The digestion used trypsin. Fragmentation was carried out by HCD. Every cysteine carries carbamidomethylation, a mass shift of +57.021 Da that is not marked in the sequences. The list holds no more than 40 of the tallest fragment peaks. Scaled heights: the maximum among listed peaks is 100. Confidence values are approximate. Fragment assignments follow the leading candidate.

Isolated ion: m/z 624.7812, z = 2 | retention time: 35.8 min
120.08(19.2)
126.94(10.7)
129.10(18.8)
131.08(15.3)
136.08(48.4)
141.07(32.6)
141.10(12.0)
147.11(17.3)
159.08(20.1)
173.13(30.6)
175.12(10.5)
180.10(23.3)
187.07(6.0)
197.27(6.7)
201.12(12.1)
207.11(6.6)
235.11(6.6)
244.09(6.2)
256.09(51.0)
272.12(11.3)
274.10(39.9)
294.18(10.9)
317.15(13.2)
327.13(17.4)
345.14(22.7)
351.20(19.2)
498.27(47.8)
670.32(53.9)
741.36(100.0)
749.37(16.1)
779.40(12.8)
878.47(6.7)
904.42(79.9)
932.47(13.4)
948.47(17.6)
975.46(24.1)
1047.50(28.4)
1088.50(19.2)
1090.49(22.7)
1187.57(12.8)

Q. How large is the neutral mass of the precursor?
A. Neutral mass = 2 × (m/z − 1.00728) = 1247.548 Da.

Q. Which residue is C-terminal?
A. Lysine (K).

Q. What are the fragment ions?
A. 147.11 y1, 294.18 y2, 351.20 y3, 498.27 y4, 670.32 y6, 741.36 y7, 904.42 y8, 975.46 y9, 1090.49 y10, 159.08 b2, 274.10 b3, 345.14 b4, 129.10 y1-H2O, 141.07 b2-H2O, 256.09 b3-H2O, 327.13 b4-H2O, 131.08 a2, 317.15 a4, 187.07 internal DA, 207.11 internal AY-CO, 235.11 internal AY, 244.09 internal AGD, 120.08 F immonium, 136.08 Y immonium

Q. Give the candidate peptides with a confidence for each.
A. GTDAYAGDFGFK (firm, 99%)

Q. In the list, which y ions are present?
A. y1, y2, y3, y4, y6, y7, y8, y9 and y10.

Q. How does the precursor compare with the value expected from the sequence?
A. That is an error of +1.6 ppm, since the calculated m/z is 624.7802.